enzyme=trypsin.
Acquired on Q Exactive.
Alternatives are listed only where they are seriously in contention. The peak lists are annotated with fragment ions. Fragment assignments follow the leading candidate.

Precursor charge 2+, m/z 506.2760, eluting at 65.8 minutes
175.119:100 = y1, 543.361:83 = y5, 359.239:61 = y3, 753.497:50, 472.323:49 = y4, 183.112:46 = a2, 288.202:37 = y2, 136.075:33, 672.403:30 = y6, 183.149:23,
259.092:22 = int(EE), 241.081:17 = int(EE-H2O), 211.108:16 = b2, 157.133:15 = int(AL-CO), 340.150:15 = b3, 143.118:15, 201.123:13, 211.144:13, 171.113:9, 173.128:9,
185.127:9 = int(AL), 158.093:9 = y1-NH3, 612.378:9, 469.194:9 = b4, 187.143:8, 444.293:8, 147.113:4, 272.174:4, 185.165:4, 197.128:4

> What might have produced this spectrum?
(-17.03)-QVEEALALR
Conf.: 0.99
Lower-ranked matches: none in contention

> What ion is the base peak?
At m/z 175.119: y1, corresponding to the last residue (R), charge 1+.

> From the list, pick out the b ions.
b2, b3 and b4.

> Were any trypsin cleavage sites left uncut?
No.

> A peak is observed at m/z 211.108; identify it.
m/z 211.108 represents b2, namely the first 2 residues (QV), charge 1+.